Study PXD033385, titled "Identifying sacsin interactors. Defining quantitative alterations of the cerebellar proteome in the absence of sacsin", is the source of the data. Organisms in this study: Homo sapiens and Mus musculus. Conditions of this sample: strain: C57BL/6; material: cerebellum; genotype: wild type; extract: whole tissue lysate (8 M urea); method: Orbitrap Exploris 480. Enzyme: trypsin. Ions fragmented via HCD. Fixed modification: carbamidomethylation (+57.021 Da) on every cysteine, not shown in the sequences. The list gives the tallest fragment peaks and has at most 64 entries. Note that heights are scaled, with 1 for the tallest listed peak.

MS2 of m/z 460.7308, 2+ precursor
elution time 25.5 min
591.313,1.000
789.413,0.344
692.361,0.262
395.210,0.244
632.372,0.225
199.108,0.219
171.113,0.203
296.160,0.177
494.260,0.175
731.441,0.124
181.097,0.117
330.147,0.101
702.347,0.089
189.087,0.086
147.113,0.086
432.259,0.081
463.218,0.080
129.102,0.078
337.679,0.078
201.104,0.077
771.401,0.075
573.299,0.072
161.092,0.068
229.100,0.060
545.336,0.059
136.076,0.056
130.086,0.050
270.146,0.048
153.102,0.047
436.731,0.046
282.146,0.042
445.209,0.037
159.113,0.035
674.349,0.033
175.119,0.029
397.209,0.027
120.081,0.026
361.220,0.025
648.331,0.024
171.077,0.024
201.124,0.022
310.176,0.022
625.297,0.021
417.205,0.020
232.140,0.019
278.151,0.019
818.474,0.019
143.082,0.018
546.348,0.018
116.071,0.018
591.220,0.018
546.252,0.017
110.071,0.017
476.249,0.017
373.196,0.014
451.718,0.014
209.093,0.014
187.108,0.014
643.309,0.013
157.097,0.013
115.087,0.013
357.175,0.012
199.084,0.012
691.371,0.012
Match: MPTPPSYK
Chance of being right: 99%
Molecular formula: C42H65N9O12S
Precursor mass error: -0.3 ppm
Backbone bonds with an ion: 7 of 7
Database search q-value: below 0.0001
Source protein: Transketolase (Tkt, P40142)
Residues: 303-310
Protein's organism: Mus musculus
Observed mass: 919.447 Da
Marked peaks: 129.102 y1-H2O | 130.086 y1-NH3 | 136.076 imm Y | 147.113 y1 | 171.113 PT-CO internal | 181.097 PT-H2O internal | 199.108 PT internal | 201.104 a2 | 229.100 b2 | 282.146 PPS internal | 296.160 y5(2+) | 310.176 y2 | 330.147 b3 | 337.679 y6-H2O(2+) | 395.210 y7(2+) | 397.209 y3 | 445.209 PPSY internal | 476.249 y4-H2O | 494.260 y4 | 573.299 y5-H2O | 591.313 y5 | 643.309 PTPPSY internal | 674.349 y6-H2O | 692.361 y6 | 771.401 y7-H2O | 789.413 y7